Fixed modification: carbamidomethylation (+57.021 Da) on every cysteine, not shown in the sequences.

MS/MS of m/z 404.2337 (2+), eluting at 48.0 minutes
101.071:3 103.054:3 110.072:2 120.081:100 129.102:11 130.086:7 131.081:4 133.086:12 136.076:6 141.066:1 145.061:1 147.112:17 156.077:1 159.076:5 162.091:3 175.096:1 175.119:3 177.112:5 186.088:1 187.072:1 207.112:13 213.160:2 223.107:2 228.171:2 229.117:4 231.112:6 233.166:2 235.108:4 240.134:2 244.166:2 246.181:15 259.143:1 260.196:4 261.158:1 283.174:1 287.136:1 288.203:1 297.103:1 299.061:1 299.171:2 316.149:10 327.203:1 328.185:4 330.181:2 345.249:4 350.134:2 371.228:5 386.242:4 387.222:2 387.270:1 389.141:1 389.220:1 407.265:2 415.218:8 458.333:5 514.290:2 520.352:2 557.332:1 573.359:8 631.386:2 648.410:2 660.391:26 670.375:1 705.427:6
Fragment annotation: y1 +K = 147.112, y2 +V = 246.181, y3 +V = 345.249, y4 +L = 458.333, y5 +D = 573.359, y6 +S = 660.391, b2 +FS = 235.108, b3 +D = 350.134, y1-H2O = 129.102, y1-NH3 = 130.086, y2-H2O = 228.171, a2 = 207.112, internal LV = 213.160, internal DL = 229.117, internal SDL = 316.149, internal DLV = 328.185, internal SDLV = 415.218, Imm-F = 120.081
Sequence: FSDLVVK (prob. 99%)
Modified residues: none
Molecular formula: C38H62N8O11
Calculated monoisotopic mass: 806.4538 Da
Error: -1.2 ppm
Bond coverage: 6 of 6
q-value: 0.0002
Observed mass: 806.453 Da
Probable co-eluting peptide: TGQLFLK (2+, m/z 403.74): b2 = 159.076, y2 = 260.196, b3 = 287.136, y3 = 407.265, y4 = 520.352, y5 = 648.410, y6 = 705.427

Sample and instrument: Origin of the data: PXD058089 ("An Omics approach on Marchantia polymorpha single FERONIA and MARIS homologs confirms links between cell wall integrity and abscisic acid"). Derived from Marchantia polymorpha. Sample details: run type: fraction series; material: thallus with rhizoids; pooled conditions: Tak-1, Tak-2, Mpfer-1, Mpmri-1; extract: strong cation exchange fractionation; fraction: SCX fraction 6. enzyme=trypsin. Fragmentation: HCD; instrument: Q Exactive Plus.